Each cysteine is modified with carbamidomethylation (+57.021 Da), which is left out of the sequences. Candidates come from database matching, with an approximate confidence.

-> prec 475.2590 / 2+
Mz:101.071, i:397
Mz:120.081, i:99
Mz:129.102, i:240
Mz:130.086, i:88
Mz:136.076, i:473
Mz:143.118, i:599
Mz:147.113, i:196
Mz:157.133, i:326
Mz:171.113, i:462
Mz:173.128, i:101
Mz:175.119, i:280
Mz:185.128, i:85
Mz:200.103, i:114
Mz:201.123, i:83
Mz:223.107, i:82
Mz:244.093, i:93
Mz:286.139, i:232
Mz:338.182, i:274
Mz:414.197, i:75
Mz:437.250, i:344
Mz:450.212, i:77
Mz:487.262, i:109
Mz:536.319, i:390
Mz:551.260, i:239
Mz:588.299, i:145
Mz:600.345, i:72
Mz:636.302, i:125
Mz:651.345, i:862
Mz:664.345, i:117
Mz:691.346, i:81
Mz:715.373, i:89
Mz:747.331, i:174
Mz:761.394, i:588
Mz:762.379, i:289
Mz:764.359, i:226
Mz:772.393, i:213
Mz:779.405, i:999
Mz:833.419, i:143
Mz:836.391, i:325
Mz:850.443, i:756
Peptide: VAQDVVYR
Confidence: 99%
Modified residues: none
Formula: C42H68N12O13
Intensity explained: 67%
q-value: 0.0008
Precursor neutral mass: 948.503 Da
Residues the ladder does not order: none
Peak annotations:
Mz:101.071, i:397, ion:immonium Q
Mz:120.081, i:99, ion:none
Mz:129.102, i:240, ion:none
Mz:130.086, i:88, ion:none
Mz:136.076, i:473, ion:immonium Y
Mz:143.118, i:599, ion:a2
Mz:147.113, i:196, ion:none
Mz:157.133, i:326, ion:none
Mz:171.113, i:462, ion:b2
Mz:173.128, i:101, ion:none
Mz:175.119, i:280, ion:y1
Mz:185.128, i:85, ion:none
Mz:200.103, i:114, ion:internal AQ
Mz:201.123, i:83, ion:none
Mz:223.107, i:82, ion:none
Mz:244.093, i:93, ion:internal QD
Mz:286.139, i:232, ion:none
Mz:338.182, i:274, ion:y2
Mz:414.197, i:75, ion:b4
Mz:437.250, i:344, ion:y3
Mz:450.212, i:77, ion:none
Mz:487.262, i:109, ion:none
Mz:536.319, i:390, ion:y4
Mz:551.260, i:239, ion:none
Mz:588.299, i:145, ion:none
Mz:600.345, i:72, ion:none
Mz:636.302, i:125, ion:none
Mz:651.345, i:862, ion:y5
Mz:664.345, i:117, ion:none
Mz:691.346, i:81, ion:none
Mz:715.373, i:89, ion:none
Mz:747.331, i:174, ion:none
Mz:761.394, i:588, ion:y6-H2O
Mz:762.379, i:289, ion:y6-NH3
Mz:764.359, i:226, ion:none
Mz:772.393, i:213, ion:none
Mz:779.405, i:999, ion:y6
Mz:833.419, i:143, ion:y7-NH3
Mz:836.391, i:325, ion:none
Mz:850.443, i:756, ion:y7

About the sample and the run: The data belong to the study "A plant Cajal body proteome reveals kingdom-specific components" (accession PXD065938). Species sampled: Nicotiana benthamiana. Sample details: material: leaf nuclear fractions and isolated Cajal bodies; extract: fluorescence-activated sorted nuclei and particles, crosslink reversed; method: label-free, Orbitrap Exploris 480, top20 HCD; pooled peak list. Cleavage enzyme: trypsin. The peak lists were processed by MaxQuant, which moves fragments of known charge to their 1+ m/z.